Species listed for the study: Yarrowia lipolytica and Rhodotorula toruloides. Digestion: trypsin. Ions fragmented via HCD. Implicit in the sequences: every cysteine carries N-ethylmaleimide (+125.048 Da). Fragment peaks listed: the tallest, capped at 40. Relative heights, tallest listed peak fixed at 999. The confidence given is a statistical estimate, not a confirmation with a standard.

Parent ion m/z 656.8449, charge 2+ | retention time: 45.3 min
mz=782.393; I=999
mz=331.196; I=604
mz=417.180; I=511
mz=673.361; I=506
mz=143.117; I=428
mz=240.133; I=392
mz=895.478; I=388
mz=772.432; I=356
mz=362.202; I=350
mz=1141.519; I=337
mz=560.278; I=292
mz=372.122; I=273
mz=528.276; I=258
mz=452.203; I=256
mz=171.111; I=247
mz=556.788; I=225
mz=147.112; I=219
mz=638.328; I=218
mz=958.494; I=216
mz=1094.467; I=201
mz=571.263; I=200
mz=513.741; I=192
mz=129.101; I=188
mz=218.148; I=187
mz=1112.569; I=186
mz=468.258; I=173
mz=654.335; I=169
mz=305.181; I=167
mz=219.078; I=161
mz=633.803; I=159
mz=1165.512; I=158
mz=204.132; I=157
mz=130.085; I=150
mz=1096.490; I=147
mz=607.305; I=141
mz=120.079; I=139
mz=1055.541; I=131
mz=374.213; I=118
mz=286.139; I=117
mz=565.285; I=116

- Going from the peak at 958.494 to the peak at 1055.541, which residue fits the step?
  Spacing 97.047 -> proline (P), residue mass 97.053.

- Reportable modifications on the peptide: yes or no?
  No reportable modification.

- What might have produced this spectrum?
  1. VTGPGEVIADAQR [near certain, 99%]

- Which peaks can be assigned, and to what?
    240.133 b3-18
  286.139 internal GEV
  374.213 y3
  528.276 y10^2+
  556.788 y11^2+
  560.278 y5
  607.305 y12^2+
  673.361 y6
  772.432 y7
  958.494 y9
  1055.541 y10
  1112.569 y11

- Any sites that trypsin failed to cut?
  Missed sites: 0.

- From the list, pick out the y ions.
  y3, y5, y6, y7, y9, y10, y11 and y12.